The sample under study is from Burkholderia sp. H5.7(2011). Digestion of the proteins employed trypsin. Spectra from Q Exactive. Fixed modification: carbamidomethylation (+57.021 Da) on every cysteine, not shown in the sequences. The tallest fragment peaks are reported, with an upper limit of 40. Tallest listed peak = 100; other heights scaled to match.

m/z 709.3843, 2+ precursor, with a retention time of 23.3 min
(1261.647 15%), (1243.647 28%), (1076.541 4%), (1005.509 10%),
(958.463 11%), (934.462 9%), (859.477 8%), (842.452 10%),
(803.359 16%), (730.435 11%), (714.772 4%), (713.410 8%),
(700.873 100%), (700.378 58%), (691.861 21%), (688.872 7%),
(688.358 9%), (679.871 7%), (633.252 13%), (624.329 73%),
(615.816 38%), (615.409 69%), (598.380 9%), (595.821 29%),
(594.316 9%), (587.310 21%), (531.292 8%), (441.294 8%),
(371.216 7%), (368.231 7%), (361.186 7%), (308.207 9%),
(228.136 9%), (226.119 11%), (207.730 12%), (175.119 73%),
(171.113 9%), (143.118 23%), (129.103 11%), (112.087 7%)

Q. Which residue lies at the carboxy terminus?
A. Arginine (R).

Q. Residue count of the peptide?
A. A total of 13 residues.

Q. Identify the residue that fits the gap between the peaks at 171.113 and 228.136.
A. Gap: 57.023 | Match: glycine (G) | Residue mass: 57.021

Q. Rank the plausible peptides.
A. GIGPAYEDKVGRR
Reliability: 0.99

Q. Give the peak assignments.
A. 112.087 [immonium R-NH3] | 143.118 [a2+] | 171.113 [b2+] | 175.119 [y1+] | 226.119 [internal GPA] | 228.136 [b3+] | 371.216 [y3-NH3+] | 441.294 [internal KVGR] | 587.310 [y10-NH3++] | 595.821 [y10++] | 598.380 [y5-NH3+] | 615.409 [y5+] | 615.816 [y11-NH3++] | 624.329 [y11++] | 700.378 [parent-H2O++] | 700.873 [parent-NH3++] | 713.410 [y6-NH3+] | 730.435 [y6+] | 803.359 [b8+] | 842.452 [y7-NH3+] | 859.477 [y7+] | 1005.509 [y8-NH3+] | 1243.647 [b12+]

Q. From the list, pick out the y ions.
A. y1, y5, y6, y7, y10 and y11.

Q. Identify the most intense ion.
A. The peak at m/z 700.873 is parent-NH3++: the whole peptide after loss of ammonia.

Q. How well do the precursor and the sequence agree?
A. Taking 709.3810 as the calculated m/z, the error equals +4.7 ppm.